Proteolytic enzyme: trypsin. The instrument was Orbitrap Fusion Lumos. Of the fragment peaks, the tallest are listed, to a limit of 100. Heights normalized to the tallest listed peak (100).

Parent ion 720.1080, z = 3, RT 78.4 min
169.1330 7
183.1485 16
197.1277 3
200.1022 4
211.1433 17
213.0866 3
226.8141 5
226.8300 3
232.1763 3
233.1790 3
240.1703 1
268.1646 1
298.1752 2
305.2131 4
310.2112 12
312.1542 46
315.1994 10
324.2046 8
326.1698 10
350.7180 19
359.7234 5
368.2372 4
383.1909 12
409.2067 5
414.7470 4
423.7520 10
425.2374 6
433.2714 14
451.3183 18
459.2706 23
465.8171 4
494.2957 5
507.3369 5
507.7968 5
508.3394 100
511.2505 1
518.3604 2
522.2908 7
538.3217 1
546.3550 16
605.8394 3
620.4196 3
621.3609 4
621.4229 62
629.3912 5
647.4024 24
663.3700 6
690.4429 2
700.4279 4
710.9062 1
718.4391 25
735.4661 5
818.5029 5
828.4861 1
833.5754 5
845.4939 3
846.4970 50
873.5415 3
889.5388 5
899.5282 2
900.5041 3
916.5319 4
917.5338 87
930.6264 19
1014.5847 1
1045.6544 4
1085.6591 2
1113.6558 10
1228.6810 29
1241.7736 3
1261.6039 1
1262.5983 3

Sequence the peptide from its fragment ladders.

The precursor sits at m/z 720.1080 with charge 3+, so the neutral mass is 2157.302 Da.

y series (read from the C-terminus; start 19.018, water plus a proton):
y1 451.3183: +432.3005 = K(+304.21)
y2 508.3394: +57.0211 = G
y3 621.4229: +113.0835 = L/I
y5 833.5754: +212.1525 = possibly L/I + V
y6 930.6264: +97.0510 = P
y7 1045.6544: +115.0280 = D
y9 1241.7736: +196.1192 = possibly P + V
Remaining mass between the last y ion and MH+: 916.54 = unidentified residues

b series | from N-terminus | start H+ (1.007):
b1 433.2714: +432.2641 = Q with the terminal +304.21
b2 546.3550: +113.0836 = L/I
b3 647.4024: +101.0474 = T
b4 718.4391: +71.0367 = A
b5 846.4970: +128.0579 = Q
b6 917.5338: +71.0368 = A
b7 1014.5847: +97.0509 = P
b8 1113.6558: +99.0711 = V
b9 1228.6810: +115.0252 = D

What the steps support is [TMTpro]-QLTAQAPVDP{212.1525}LGK[TMTpro]; they leave the rest open. L is written for L/I.

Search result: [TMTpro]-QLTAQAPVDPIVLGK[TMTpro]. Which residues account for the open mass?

212.1525 Da is IV, whose residues add up to 212.152.
Calculated mass 2157.302 Da; observed 2157.302 Da.

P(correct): 0.99
Peak annotations:
int(PV-CO)	169.1330
int(PI-CO)	183.1485
int(PV)	197.1277
int(AQ)	200.1022
int(PI)	211.1433
int(DP)	213.0866
int(APV)	268.1646
cleaved tag	305.2131
int(PIV)	310.2112
int(PVD)	312.1542
int(DPI)	326.1698
int(APVD)	383.1909
int(PVDP)	409.2067
int(VDPI)	425.2374
b1+	433.2714
y1+	451.3183
y6++	465.8171
y2+	508.3394
a2+	518.3604
int(PVDPI)	522.2908
y13+++	538.3217
b2+	546.3550
int(PVDPIV)	621.3609
y3+	621.4229
b3-H2O+	629.3912
b3+	647.4024
a4+	690.4429
b4-H2O+	700.4279
b4+	718.4391
a5+	818.5029
b5-H2O+	828.4861
y5+	833.5754
b5+	846.4970
a6+	889.5388
b6-H2O+	899.5282
b6-NH3+	900.5041
b6+	917.5338
y6+	930.6264
b7+	1014.5847
y7+	1045.6544
a8+	1085.6591
b8+	1113.6558
b9+	1228.6810
y9+	1241.7736